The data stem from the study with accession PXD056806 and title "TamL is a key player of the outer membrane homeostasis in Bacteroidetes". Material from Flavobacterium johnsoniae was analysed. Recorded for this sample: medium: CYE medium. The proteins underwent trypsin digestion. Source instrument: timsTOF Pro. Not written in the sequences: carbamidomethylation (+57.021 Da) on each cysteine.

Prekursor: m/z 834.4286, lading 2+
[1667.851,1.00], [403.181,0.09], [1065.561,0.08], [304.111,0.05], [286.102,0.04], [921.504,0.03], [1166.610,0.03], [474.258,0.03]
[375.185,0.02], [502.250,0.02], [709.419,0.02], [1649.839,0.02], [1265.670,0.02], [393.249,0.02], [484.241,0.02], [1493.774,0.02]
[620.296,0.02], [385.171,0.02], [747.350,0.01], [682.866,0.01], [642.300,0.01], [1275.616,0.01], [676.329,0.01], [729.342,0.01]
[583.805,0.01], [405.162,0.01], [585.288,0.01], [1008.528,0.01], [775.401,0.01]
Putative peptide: SSEVVTGSPDKSTFVK (99%)
Modifications: none
Chemical formula: C72H118N18O27
Precursor error: +0.8 ppm
Intensity explained: 97%
Protein: SusC-like TonB-dependent receptor (Fjoh_0403, A5FMY7)
Residues: 264-279
Species: Flavobacterium johnsoniae
Observed mass: 1666.843 Da
Peptide ends: one end was not made by the enzyme
Ions assigned: y3 at 393.249 | y6 at 709.419 | y8 at 921.504 | y9 at 1008.528 | y10 at 1065.561 | y11 at 1166.610 | y11^2 at 583.805 | y12 at 1265.670 | y13^2 at 682.866 | y14 at 1493.774 | b3 at 304.111 | b4 at 403.181 | b5 at 502.250 | b8 at 747.350 | b13 at 1275.616 | b3-H2O at 286.102 | b4-H2O at 385.171 | b5-H2O at 484.241 | b6-H2O at 585.288 | b7-H2O at 642.300 | b8-H2O at 729.342 | a4 at 375.185 | a5 at 474.258 | prec at 1667.851 | int(PDKSTF) at 676.329